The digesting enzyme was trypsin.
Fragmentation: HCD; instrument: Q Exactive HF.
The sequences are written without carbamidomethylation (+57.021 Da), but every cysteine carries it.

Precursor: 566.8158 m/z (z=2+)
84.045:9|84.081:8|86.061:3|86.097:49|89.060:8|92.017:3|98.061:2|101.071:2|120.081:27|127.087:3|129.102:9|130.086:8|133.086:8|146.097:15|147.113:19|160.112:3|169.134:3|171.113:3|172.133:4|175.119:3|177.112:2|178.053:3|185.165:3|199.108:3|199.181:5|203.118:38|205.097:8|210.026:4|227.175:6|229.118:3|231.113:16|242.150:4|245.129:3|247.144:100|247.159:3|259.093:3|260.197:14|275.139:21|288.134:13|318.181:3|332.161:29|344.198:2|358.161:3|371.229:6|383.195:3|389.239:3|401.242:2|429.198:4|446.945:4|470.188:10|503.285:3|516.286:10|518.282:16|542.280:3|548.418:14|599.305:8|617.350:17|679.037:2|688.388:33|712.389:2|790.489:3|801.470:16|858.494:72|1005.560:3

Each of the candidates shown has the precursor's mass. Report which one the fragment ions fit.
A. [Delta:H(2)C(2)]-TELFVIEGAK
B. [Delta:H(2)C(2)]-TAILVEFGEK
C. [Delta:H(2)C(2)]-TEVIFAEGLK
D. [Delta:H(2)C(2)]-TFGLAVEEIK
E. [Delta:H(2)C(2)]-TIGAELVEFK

[Delta:H(2)C(2)]-TFGLAVEEIK, option D. For the b and y ions, the match counts are 3 for A, 4 for B, 4 for C, 14 for D and 3 for E.

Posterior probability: 0.85
Peak identities:
84.045	immonium E-H2O
84.081	immonium K-NH3
86.097	immonium L/I
120.081	immonium F
129.102	y(1)-H2O
130.086	y(1)-NH3
147.113	y(1)
171.113	int. GL
205.097	int. FG
229.118	int. VE
242.150	int. GLA
247.144	a(2)
259.093	int. EE
260.197	y(2)
275.139	b(2)
318.181	int. FGL
332.161	b(3)
358.161	int. VEE
371.229	y(3)-H2O
389.239	y(3)
401.242	y(7)^2
429.198	int. AVEE
503.285	y(9)^2
516.286	b(5)
518.282	y(4)
617.350	y(5)
688.388	y(6)
801.470	y(7)
858.494	y(8)
1005.560	y(9)